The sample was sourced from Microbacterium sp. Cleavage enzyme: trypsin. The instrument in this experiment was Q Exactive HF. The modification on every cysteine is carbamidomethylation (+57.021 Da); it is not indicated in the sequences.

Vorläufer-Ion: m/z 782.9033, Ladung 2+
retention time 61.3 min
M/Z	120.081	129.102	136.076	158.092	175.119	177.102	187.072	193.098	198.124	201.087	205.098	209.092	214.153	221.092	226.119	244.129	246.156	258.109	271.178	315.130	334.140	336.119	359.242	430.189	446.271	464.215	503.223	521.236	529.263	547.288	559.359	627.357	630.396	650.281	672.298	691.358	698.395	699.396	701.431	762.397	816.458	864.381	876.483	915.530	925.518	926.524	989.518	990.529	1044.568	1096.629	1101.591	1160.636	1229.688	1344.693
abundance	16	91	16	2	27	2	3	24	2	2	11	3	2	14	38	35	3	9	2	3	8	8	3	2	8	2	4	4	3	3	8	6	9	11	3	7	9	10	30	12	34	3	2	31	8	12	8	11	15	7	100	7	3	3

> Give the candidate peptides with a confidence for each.
GYDKGEVDAALSALR (confident)

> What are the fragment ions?
y11 (1101.591) | int(DK) (244.129) | y8 (816.458) | y9 (915.530) | y7 (701.431) | y1 (175.119) | a2 (193.098) | imm. Y (136.076) | y10 (1044.568) | b2 (221.092) | b6 (650.281) | int(DAA) (258.109) | y6 (630.396) | y4 (446.271) | b3 (336.119) | y5 (559.359) | b5-H2O (503.223) | b5 (521.236) | int(GE) (187.072) | b8 (864.381) | y3 (359.242) | y12 (1229.688) | b4 (464.215) | y1-NH3 (158.092) | y2-NH3 (271.178)
Probable second peptide in the scan: FGEAGINIAGM[+15.9949]QIAR/2 at m/z 782.40, with b2 (205.098) | y2 (246.156) | b3 (334.140) | y6 (691.358) | y7 (762.397) | y9 (989.518)